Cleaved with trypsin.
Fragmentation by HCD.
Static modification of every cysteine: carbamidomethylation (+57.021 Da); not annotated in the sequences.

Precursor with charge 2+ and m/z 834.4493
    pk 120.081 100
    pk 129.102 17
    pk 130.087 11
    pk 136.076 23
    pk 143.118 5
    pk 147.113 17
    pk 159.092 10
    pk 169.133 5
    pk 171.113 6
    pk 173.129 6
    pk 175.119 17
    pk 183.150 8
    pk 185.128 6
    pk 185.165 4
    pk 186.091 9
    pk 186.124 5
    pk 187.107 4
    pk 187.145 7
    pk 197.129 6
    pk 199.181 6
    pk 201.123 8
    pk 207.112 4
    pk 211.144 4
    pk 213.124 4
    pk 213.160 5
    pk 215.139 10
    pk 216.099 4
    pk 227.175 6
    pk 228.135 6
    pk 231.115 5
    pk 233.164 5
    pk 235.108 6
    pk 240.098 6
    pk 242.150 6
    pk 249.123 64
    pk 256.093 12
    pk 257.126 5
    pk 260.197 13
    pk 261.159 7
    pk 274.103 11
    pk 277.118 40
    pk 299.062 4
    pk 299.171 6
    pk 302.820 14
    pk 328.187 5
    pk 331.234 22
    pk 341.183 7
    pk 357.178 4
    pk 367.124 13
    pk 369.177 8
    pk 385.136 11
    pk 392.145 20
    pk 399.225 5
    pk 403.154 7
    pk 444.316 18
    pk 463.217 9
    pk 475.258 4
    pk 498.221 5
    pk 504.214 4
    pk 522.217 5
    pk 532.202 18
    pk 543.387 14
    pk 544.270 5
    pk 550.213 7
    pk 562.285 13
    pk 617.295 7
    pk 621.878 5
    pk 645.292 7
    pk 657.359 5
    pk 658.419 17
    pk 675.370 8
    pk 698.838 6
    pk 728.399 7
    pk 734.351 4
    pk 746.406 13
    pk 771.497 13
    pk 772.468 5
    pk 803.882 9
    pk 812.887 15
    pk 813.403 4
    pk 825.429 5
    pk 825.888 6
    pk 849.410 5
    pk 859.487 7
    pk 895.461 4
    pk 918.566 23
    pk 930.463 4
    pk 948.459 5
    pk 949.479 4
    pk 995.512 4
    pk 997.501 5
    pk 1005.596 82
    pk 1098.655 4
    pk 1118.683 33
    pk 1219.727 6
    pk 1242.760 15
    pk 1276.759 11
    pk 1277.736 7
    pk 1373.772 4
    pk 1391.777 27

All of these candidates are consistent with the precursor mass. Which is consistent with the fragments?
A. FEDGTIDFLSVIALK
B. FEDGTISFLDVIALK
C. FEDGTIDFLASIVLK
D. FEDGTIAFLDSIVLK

Candidate B: FEDGTISFLDVIALK.

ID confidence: almost certain, 99%
Annotated peaks: 120.08 -> imm(F) | 129.10 -> y1-H2O | 130.09 -> y1-NH3 | 147.11 -> y1 | 173.13 -> IS-CO internal | 185.13 -> IA internal | 185.17 -> VI-CO internal | 187.15 -> TI-CO internal | 197.13 -> TI-H2O internal | 201.12 -> IS internal | 207.11 -> SF-CO internal | 213.16 -> VI internal | 215.14 -> TI internal | 233.16 -> FL-CO internal | 235.11 -> SF internal | 249.12 -> a2 | 256.09 -> DGT-H2O internal | 260.20 -> y2 | 261.16 -> FL internal | 274.10 -> DGT internal | 277.12 -> b2 | 328.19 -> LDV internal | 331.23 -> y3 | 392.15 -> b3 | 399.23 -> DVIA internal | 444.32 -> y4 | 463.22 -> SFLD internal | 475.26 -> FLDV internal | 522.22 -> a5 | 532.20 -> b5-H2O | 543.39 -> y5 | 550.21 -> b5 | 645.29 -> b6-H2O | 658.42 -> y6 | 771.50 -> y7 | 918.57 -> y8 | 1005.60 -> y9 | 1118.68 -> y10 | 1219.73 -> y11 | 1276.76 -> y12 | 1373.77 -> y13-H2O | 1391.78 -> y13